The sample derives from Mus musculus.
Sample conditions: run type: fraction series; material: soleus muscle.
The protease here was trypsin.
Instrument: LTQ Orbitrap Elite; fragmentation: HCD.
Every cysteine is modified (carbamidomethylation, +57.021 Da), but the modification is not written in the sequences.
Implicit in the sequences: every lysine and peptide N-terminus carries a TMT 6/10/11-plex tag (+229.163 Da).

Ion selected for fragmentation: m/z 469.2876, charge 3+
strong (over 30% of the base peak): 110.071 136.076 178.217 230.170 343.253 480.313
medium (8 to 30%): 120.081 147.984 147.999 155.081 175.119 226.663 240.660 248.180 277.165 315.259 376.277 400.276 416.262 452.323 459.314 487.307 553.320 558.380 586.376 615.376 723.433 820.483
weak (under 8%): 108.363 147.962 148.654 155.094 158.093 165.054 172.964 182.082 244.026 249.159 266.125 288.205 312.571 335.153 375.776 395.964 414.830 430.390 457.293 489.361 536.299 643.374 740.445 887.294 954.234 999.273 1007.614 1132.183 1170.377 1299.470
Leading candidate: IGSVPGIHQLR [99%]
Modified residues: only the fixed ones; Formula: C60[13C]4H109N18[15N]O16; Calculated monoisotopic mass: 1404.8404 Da; Precursor mass error: +0.4 ppm; Bond coverage: 10 of 10; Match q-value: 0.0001; Taxon: Mus musculus
Annotation:
110.071 → imm H
158.093 → y1-NH3
175.119 → y1
230.170 → whole tag
277.165 → y4(2+)
288.205 → y2
315.259 → a1
343.253 → b1
400.276 → b2
416.262 → y3
459.314 → a3
487.307 → b3
536.299 → y4-NH3
553.320 → y4
558.380 → a4
586.376 → b4
723.433 → y6
740.445 → b6
820.483 → y7